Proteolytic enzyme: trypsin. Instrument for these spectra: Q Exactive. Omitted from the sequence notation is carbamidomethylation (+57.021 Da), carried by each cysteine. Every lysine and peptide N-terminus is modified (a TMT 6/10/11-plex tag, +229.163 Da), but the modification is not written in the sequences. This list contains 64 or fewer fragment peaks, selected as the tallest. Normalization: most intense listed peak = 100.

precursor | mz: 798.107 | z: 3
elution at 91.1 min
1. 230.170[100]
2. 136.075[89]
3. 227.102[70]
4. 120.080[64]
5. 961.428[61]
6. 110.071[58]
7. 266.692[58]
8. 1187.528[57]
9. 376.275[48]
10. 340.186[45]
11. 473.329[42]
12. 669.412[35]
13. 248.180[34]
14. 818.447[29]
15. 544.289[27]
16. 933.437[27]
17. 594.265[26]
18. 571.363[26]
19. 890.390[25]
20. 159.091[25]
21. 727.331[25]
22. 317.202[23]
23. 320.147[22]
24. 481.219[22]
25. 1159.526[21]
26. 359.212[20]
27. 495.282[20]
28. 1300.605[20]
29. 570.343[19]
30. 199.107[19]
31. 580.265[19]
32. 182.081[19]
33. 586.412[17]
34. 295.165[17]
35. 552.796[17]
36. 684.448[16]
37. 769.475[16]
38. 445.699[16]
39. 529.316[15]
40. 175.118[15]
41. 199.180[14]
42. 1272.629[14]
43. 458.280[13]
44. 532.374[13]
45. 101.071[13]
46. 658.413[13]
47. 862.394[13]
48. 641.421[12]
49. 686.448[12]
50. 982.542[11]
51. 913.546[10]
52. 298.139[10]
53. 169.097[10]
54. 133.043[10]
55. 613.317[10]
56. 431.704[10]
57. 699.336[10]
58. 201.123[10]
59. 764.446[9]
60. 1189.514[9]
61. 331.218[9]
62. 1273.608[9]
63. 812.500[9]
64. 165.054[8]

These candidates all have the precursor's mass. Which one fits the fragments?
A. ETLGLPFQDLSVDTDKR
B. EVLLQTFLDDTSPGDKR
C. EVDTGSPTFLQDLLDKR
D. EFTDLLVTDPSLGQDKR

B = EVLLQTFLDDTSPGDKR.

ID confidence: firm
Peak labels: 230.170 (tag ion), 120.080 (imm(F)), 266.692 (y2²⁺), 571.363 (b3), 359.212 (b1), 495.282 (y7²⁺), 552.796 (y8²⁺), 684.448 (b4), 175.118 (y1), 458.280 (b2), 532.374 (y2), 101.071 (imm(Q)), 913.546 (b6), 331.218 (a1), 812.500 (b5)